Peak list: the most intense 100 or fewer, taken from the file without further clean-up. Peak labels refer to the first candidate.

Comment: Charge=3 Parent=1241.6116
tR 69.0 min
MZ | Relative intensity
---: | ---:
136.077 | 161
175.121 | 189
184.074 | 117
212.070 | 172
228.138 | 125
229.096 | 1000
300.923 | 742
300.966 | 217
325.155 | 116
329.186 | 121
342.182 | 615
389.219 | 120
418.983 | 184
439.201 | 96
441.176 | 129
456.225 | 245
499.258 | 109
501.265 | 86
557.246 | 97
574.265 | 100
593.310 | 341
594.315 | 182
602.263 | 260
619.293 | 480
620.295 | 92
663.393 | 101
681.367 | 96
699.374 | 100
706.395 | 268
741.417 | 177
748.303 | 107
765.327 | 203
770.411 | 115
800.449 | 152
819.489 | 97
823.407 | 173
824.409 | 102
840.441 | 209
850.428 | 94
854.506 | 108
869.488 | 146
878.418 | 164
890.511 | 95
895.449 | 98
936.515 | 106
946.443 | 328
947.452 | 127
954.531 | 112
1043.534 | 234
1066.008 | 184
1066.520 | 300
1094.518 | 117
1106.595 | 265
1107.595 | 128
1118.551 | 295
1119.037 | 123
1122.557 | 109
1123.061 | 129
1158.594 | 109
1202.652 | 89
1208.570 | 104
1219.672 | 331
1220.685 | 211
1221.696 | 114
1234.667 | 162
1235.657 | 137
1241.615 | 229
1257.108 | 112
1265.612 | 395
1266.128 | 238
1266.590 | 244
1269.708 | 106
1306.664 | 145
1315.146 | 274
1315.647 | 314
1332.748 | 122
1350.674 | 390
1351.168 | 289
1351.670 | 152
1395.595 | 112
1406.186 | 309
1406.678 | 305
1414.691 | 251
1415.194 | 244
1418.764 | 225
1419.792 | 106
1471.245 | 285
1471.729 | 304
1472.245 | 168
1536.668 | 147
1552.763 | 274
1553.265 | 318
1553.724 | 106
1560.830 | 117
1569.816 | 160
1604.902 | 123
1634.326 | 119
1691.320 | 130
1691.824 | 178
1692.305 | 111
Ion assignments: 136.077 immonium Y, 175.121 y1, 212.070 b2-NH3, 228.138 NI internal, 229.096 b2, 325.155 b3-NH3, 342.182 b3, 439.201 b4-NH3, 456.225 b4, 602.263 b5-NH3, 619.293 b5, 620.295 b5 iso1, 663.393 y5, 765.327 b6-NH3, 800.449 y6, 878.418 b7-NH3, 895.449 b7, 1043.534 y8, 1066.008 y18++, 1094.518 b9, 1122.557 y19++, 1123.061 y19++ iso1, 1208.570 y21++, 1241.615 precursor+++, 1257.108 y22-NH3++, 1265.612 y22++, 1269.708 y10, 1306.664 y23-NH3++, 1315.146 y23++, 1315.647 y23++ iso1, 1350.674 y24++, 1351.168 y24++ iso1, 1351.670 y24++ iso2, 1406.186 y25-NH3++, 1406.678 y25-NH3++ iso1, 1414.691 y25++, 1415.194 y25++ iso1, 1471.245 y26++, 1552.763 y27++, 1553.265 y27++ iso1, 1569.816 y13, 1634.326 y28++, 1691.320 y29++, 1691.824 y29++ iso1
Sequence: NNINYYIQAVNTAITDTEDNGELLNEHFEVIR
Confidence: probable, 90%
Formula: C162H248N44O57; Theoretical neutral mass: 3721.7860 Da; Precursor error: +7.2 ppm; Bonds covered: 18 of 31; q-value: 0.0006; From protein: LXG domain-containing protein (RAK27_02910, A0AAW9JZ42); Neutral mass: 3721.813 Da; Residues the ladder does not order: T12-A13, T15-D19, N20-E22, N25-E26, F28-I31

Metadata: Sample details: material: bacterial cells; medium: meat simulation medium; time: exponential growth phase. The proteins underwent trypsin digestion. Acquisition: HCD on Q Exactive HF-X.